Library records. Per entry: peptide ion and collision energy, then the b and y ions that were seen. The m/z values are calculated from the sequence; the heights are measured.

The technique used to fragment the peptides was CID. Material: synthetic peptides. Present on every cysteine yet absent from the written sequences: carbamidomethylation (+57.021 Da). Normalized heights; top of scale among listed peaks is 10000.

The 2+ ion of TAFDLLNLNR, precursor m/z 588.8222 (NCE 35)
<pre>
173.092 [400] [b2]
175.119 [200] [y1]
289.162 [2600] [y2]
320.160 [700] [b3]
402.246 [2300] [y3]
435.187 [1300] [b4]
502.780 [10000] [y8++]
516.289 [8599] [y4]
538.298 [100] [y9++]
548.271 [2900] [b5]
629.373 [6899] [y5]
661.356 [3899] [b6]
742.457 [2600] [y6]
775.398 [800] [b7]
857.484 [3601] [y7]
888.483 [1700] [b8]
1002.525 [500] [b9]
1004.552 [4299] [y8]
</pre>

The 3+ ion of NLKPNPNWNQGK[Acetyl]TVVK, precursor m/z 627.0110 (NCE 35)
<pre>
223.652 [100] [y4++]
227.145 [300] [b4++]
228.134 [1200] [b2]
246.181 [1801] [y2]
284.166 [400] [b5++]
308.705 [900] [y5++]
332.692 [100] [b6++]
337.216 [300] [y6++]
345.250 [1000] [y3]
356.229 [1600] [b3]
389.714 [1000] [b7++]
401.245 [1200] [y7++]
446.297 [2300] [y4]
453.282 [400] [b4]
458.267 [2100] [y8++]
482.754 [2500] [b8++]
539.775 [3201] [b9++]
551.306 [7002] [y9++]
567.325 [3501] [b5]
603.804 [5298] [b10++]
608.328 [1300] [y10++]
616.403 [7598] [y5]
656.854 [1500] [y11++]
664.378 [5601] [b6]
673.424 [10000] [y6]
713.875 [500] [y12++]
717.368 [1000] [b12++]
762.402 [3899] [y13++]
767.892 [1000] [b13++]
778.421 [3301] [b7]
801.483 [4700] [y7]
817.426 [4500] [b14++]
826.449 [8501] [y14++]
866.960 [10000] [b15++]
882.991 [800] [y15++]
915.526 [3899] [y8]
964.500 [1600] [b8]
1078.543 [1899] [b9]
1101.605 [900] [y9]
</pre>

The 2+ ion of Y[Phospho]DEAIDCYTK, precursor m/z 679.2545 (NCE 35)
<pre>
248.160 [600] [y2]
359.064 [2100] [b2]
400.186 [100] [y6++]
411.224 [1100] [y3]
488.106 [1100] [b3]
500.226 [400] [y8++]
557.740 [200] [y9++]
559.144 [4700] [b4]
571.254 [3501] [y4]
672.228 [2500] [b5]
686.281 [10000] [y5]
787.255 [900] [b6]
799.365 [5898] [y6]
870.403 [4299] [y7]
947.285 [400] [b7]
999.445 [1600] [y8]
1110.349 [600] [b8]
1114.472 [100] [y9]
1211.396 [1000] [b9]
</pre>

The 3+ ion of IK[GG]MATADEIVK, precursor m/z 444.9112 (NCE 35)
<pre>
147.113 [1600] [y1]
244.658 [300] [y4++]
246.181 [1000] [y2]
279.657 [600] [b4++]
302.171 [1400] [y5++]
330.181 [3201] [b5++]
337.690 [4900] [y6++]
356.229 [7798] [b2]
359.265 [1801] [y3]
365.699 [2500] [b6++]
388.213 [5898] [y7++]
423.732 [1801] [y8++]
487.270 [600] [b3]
488.308 [3201] [y4]
489.252 [1300] [y9++]
544.276 [1899] [b9++]
558.307 [2400] [b4]
593.810 [2400] [b10++]
603.335 [10000] [y5]
610.321 [600] [y10++]
659.354 [2100] [b5]
674.372 [5498] [y6]
730.392 [500] [b6]
775.420 [1400] [y7]
846.457 [100] [y8]
974.461 [100] [b8]
1087.545 [200] [b9]
</pre>

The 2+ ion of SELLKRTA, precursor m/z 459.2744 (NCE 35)
<pre>
191.103 [200] [y2]
217.082 [3799] [b2]
294.695 [400] [y5++]
330.166 [3601] [b3]
347.204 [2400] [y3]
351.237 [10000] [y6++]
364.227 [500] [b6++]
414.751 [1200] [b7++]
415.758 [1200] [y7++]
443.250 [900] [b4]
475.299 [5498] [y4]
571.345 [200] [b5]
588.383 [5000] [y5]
701.467 [3401] [y6]
727.446 [500] [b6]
</pre>

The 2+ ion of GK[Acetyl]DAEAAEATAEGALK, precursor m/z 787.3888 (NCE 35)
<pre>
228.134 [300] [b2]
260.197 [500] [y2]
331.234 [300] [y3]
343.161 [1899] [b3]
388.255 [1801] [y4]
414.198 [1400] [b4]
443.201 [100] [b9++]
480.753 [100] [y10++]
517.298 [2400] [y5]
543.241 [2600] [b5]
588.335 [3899] [y6]
614.278 [3701] [b6]
657.794 [100] [b14++]
685.315 [3799] [b7]
689.383 [5098] [y7]
758.878 [200] [y15++]
760.420 [7500] [y8]
814.358 [3601] [b8]
885.395 [3401] [b9]
889.463 [7998] [y9]
960.500 [10000] [y10]
986.443 [2200] [b10]
1031.537 [9302] [y11]
1057.480 [1400] [b11]
1160.579 [4099] [y12]
1186.522 [1801] [b12]
1231.616 [2100] [y13]
1243.544 [500] [b13]
1314.581 [1200] [b14]
1346.643 [3799] [y14]
1427.665 [1600] [b15]
</pre>

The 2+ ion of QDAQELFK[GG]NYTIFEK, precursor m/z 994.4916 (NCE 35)
<pre>
315.130 [400] [b3]
423.224 [7900] [y3]
443.188 [200] [b4]
536.308 [2900] [y4]
537.764 [400] [b8++]
572.231 [400] [b5]
578.803 [200] [y8++]
637.356 [4099] [y5]
652.338 [300] [y9++]
685.315 [500] [b6]
708.880 [700] [y10++]
726.841 [100] [b11++]
773.401 [1700] [y11++]
783.383 [200] [b12++]
800.419 [3501] [y6]
832.384 [700] [b7]
837.430 [700] [y12++]
856.918 [100] [b13++]
872.949 [4700] [y13++]
914.462 [9502] [y7]
921.439 [800] [b14++]
930.462 [900] [y14++]
1074.521 [1400] [b8]
1156.600 [8701] [y8]
1188.564 [400] [b9]
1303.668 [10000] [y9]
1351.628 [600] [b10]
1416.752 [5200] [y10]
1452.675 [500] [b11]
1545.795 [2100] [y11]
1565.759 [1600] [b12]
1673.853 [300] [y12]
1712.828 [400] [b13]
1744.891 [300] [y13]
1841.870 [200] [b14]
</pre>

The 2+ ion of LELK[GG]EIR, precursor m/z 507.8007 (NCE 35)
<pre>
175.119 [1100] [y1]
243.134 [3899] [b2]
288.203 [3899] [y2]
330.195 [300] [y4++]
356.218 [1000] [b3]
386.737 [10000] [y5++]
417.246 [2500] [y3]
451.259 [4600] [y6++]
598.356 [1400] [b4]
659.383 [4099] [y4]
727.398 [2600] [b5]
772.468 [7900] [y5]
840.483 [1700] [b6]
901.510 [400] [y6]
</pre>

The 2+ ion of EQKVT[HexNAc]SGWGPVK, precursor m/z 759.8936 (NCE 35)
<pre>
246.181 [300] [y2]
258.108 [1500] [b2]
343.234 [1200] [y3]
386.203 [1100] [b3]
400.255 [3601] [y4]
438.719 [200] [b6++]
467.230 [7500] [b7++]
485.272 [5098] [b4]
517.761 [200] [y8++]
560.269 [300] [b8++]
567.295 [200] [y9++]
586.335 [2800] [y5]
588.780 [300] [b9++]
631.343 [7500] [y10++]
637.307 [900] [b10++]
643.356 [2800] [y6]
686.841 [5000] [b11++]
695.372 [10000] [y11++]
730.388 [5200] [y7]
789.399 [400] [b5]
876.431 [500] [b6]
933.452 [200] [b7]
1034.515 [7900] [y8]
1119.532 [400] [b8]
1133.584 [5801] [y9]
1261.679 [2300] [y10]
1372.674 [1899] [b11]
1389.737 [100] [y11]
</pre>

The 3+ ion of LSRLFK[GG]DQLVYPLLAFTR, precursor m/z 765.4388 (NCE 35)
<pre>
276.167 [200] [y2]
357.224 [800] [b3]
360.724 [200] [y6++]
409.250 [1200] [y7++]
423.235 [600] [y3]
430.261 [200] [b6++]
470.309 [600] [b4]
487.775 [600] [b7++]
490.782 [1000] [y8++]
494.272 [1300] [y4]
540.316 [100] [y9++]
551.804 [900] [b8++]
596.858 [200] [y10++]
607.356 [1300] [y5]
608.346 [4600] [b9++]
617.377 [2300] [b5]
657.880 [10000] [b10++]
660.887 [300] [y11++]
718.401 [300] [y12++]
720.440 [800] [y6]
739.412 [6602] [b11++]
787.938 [700] [b12++]
817.493 [9702] [y7]
839.470 [400] [y13++]
844.480 [600] [b13++]
859.515 [1000] [b6]
901.022 [700] [b14++]
913.004 [200] [y14++]
936.541 [1200] [b15++]
969.546 [900] [y15++]
974.542 [700] [b7]
980.556 [6401] [y8]
1010.075 [1000] [b16++]
1047.597 [300] [y16++]
1060.599 [300] [b17++]
1079.625 [2500] [y9]
1091.113 [400] [y17++]
1102.600 [400] [b8]
1192.709 [200] [y10]
1215.684 [300] [b9]
1314.753 [500] [b10]
1477.816 [400] [b11]
</pre>